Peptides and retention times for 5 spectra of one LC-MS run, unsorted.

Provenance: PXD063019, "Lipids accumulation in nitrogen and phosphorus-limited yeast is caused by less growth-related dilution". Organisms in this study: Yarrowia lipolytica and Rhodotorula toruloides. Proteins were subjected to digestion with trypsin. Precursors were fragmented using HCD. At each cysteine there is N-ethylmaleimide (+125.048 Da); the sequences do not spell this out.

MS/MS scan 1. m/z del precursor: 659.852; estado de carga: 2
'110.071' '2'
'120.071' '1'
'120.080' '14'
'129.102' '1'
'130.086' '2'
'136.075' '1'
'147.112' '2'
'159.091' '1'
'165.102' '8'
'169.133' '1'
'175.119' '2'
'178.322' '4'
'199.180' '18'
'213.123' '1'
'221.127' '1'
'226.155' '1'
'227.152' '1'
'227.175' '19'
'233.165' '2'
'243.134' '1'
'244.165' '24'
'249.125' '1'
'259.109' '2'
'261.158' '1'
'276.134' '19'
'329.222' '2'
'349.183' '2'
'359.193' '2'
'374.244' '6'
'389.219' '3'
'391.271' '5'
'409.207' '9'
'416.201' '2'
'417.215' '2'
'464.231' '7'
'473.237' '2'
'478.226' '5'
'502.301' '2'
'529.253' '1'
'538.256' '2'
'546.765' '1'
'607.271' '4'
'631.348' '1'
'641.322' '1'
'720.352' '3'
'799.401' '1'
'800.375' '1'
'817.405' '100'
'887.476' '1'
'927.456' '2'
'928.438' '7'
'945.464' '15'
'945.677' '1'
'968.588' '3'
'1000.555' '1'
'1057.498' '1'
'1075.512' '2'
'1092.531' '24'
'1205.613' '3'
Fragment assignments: 175.119 y1 +R, 349.183 y3 +SS, 478.226 y4 +E, 607.271 y5 +E, 720.352 y6 +L, 817.405 y7 +P, 409.207 y7^2+, 945.464 y8 +Q, 473.237 y8^2+, 1092.531 y9 +F, 546.765 y9^2+, 1205.613 y10 +L, 227.175 b2 +LL, 374.244 b3 +F, 502.301 b4 +Q, 799.401 y7-18, 800.375 y7-17, 927.456 y8-18, 928.438 y8-17, 464.231 y8-18^2+, 1075.512 y9-17, 538.256 y9-17^2+, 199.180 a2, 233.165 int. LF-28, 243.134 int. LE, 261.158 int. LF, 276.134 int. FQ, 389.219 int. LFQ, 120.080 imm F
Proposed sequence: LLFQPLEESSR (85%); alternatively LLFQPIEESSR (10%)
RT (min): 66.0

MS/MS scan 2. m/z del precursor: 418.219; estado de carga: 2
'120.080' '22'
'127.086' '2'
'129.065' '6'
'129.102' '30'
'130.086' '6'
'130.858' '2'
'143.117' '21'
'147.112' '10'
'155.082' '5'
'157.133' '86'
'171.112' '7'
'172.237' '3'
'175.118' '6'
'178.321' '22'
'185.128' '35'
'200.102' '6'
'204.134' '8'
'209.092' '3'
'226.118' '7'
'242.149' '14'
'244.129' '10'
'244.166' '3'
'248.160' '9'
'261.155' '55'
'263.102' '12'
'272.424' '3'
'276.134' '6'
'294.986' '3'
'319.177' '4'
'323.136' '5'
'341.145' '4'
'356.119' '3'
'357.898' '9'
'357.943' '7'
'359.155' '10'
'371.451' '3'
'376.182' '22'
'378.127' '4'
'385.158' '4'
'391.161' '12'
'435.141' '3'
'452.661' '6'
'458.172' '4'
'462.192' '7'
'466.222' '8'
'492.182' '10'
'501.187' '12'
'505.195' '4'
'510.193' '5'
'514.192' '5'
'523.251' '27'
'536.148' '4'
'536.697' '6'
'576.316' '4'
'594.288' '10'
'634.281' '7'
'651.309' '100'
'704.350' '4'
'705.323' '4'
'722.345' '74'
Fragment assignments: 147.112 y1 +K, 261.155 y2 +N, 376.182 y3 +D, 523.251 y4 +F, 594.288 y5 +A, 651.309 y6 +G, 722.345 y7 +A, 185.128 b2 +LA, 242.149 b3 +G, 129.102 y1-18, 130.086 y1-17, 244.129 y2-17, 359.155 y3-17, 634.281 y6-17, 705.323 y7-17, 157.133 a2, 129.065 int. AG, 200.102 int. AGA, 263.102 int. FD, 276.134 int. GAF, 391.161 int. GAFD, 120.080 imm F
Proposed sequence: LAGAFDNK (99%)
RT (min): 27.2

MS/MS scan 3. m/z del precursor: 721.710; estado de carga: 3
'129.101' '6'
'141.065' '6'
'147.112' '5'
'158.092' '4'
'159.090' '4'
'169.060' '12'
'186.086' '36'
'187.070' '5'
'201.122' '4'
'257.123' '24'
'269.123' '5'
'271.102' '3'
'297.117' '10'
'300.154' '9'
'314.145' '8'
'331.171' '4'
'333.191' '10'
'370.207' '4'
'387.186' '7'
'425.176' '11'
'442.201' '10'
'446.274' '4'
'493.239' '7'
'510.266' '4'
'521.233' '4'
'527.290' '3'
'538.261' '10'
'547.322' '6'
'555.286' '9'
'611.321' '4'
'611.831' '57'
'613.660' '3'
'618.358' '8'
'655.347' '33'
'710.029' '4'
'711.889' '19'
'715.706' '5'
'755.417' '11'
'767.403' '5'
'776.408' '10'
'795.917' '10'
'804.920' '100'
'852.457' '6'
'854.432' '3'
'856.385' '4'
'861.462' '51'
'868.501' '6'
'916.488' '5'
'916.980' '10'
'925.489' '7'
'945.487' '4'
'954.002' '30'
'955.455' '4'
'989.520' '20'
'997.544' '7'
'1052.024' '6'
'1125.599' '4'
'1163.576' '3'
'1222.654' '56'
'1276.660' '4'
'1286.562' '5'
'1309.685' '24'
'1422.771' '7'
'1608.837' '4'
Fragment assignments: 147.112 y1 +K, 333.191 y2 +W, 446.274 y3 +L, 547.322 y4 +T, 618.358 y5 +A, 755.417 y6 +H, 868.501 y7 +L, 997.544 y8 +E, 1125.599 y9 +Q, 1222.654 y10 +P, 611.831 y10^2+, 1309.685 y11 +S, 655.347 y11^2+, 1422.771 y12 +L, 711.889 y12^2+, 776.408 y13^2+ +E, 1608.837 y14 +G, 804.920 y14^2+, 861.462 y15^2+ +L, 925.489 y16^2+ +Q, 954.002 y17^2+ +G, 989.520 y18^2+ +A, 186.086 b2 +AN, 257.123 b3 +A, 314.145 b4 +G, 442.201 b5 +Q, 555.286 b6 +L, 854.432 b9 +GEL, 129.101 y1-18, 767.403 y13-18^2+, 795.917 y14-18^2+, 852.457 y15-18^2+, 916.488 y16-18^2+, 916.980 y16-17^2+, 945.487 y17-17^2+, 169.060 b2-17, 297.117 b4-17, 425.176 b5-17, 538.261 b6-17, 158.092 a2, 527.290 a6, 715.706 p-18^3+, 187.070 int. GE, 201.122 int. LS, 300.154 int. LGE, 370.207 int. AGQL, 387.186 int. GELS, 159.090 imm W
Proposed sequence: ANAGQLGELSPQELHATLWK (99%)
RT (min): 70.9

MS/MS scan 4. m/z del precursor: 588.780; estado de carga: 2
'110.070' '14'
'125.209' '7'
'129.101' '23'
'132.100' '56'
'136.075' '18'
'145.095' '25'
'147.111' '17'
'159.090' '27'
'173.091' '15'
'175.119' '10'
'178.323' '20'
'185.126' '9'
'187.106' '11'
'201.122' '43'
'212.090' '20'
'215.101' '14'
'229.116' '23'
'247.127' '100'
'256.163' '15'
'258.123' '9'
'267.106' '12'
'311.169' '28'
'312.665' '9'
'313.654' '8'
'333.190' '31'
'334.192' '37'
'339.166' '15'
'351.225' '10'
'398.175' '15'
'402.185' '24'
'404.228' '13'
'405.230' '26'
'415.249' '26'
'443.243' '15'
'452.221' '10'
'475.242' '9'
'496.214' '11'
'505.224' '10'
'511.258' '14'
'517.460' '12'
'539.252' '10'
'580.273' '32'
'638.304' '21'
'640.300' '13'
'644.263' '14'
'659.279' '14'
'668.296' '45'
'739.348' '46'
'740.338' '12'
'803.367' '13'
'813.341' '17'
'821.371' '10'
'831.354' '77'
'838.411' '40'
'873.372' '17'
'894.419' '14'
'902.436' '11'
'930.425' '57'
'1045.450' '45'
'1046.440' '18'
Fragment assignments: 132.100 y1 +L, 247.127 y2 +D, 638.304 y5 +EYV, 173.091 b2 +AT, 539.252 b5 +TQH, 668.296 b6 +E, 831.354 b7 +Y, 930.425 b8 +V, 1045.450 b9 +D, 229.116 y2-18, 813.341 b7-18, 145.095 a2, 511.258 a5, 640.300 a6, 187.106 int. VD-28, 215.101 int. VD, 267.106 int. HE, 496.214 int. TQHE, 110.070 imm H, 136.075 imm Y
Proposed sequence: ATTQHEYVDL (99%)
RT (min): 40.5

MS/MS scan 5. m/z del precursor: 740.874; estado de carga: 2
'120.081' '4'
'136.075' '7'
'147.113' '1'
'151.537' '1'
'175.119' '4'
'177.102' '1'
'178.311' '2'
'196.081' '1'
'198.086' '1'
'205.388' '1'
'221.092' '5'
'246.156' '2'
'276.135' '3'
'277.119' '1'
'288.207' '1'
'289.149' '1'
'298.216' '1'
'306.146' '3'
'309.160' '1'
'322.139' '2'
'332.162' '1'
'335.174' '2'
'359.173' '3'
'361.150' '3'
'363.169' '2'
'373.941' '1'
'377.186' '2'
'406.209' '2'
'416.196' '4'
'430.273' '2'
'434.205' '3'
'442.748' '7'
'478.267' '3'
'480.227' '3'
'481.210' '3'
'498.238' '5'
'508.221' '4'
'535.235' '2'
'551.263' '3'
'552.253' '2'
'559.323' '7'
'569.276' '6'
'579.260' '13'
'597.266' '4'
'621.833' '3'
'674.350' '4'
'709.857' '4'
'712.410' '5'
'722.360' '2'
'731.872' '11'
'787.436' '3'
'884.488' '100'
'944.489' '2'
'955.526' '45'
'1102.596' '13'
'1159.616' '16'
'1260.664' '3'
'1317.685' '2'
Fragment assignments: 175.119 y1 +R, 246.156 y2 +A, 559.323 y5 +EAL, 674.350 y6 +D, 787.436 y7 +L, 884.488 y8 +P, 442.748 y8^2+, 955.526 y9 +A, 478.267 y9^2+, 1102.596 y10 +F, 1159.616 y11 +G, 1260.664 y12 +T, 1317.685 y13 +G, 221.092 b2 +YG, 322.139 b3 +T, 597.266 b6 +GFA, 621.833 y12-18^2+, 361.150 b4-18, 508.221 b5-18, 579.260 b6-18, 569.276 a6, 731.872 p-18^2+, 276.135 int. GFA, 306.146 int. TGF, 363.169 int. GTGF, 377.186 int. TGFA, 120.081 imm F, 136.075 imm Y
Proposed sequence: YGTGFAPLDEALAR (99%)
RT (min): 74.3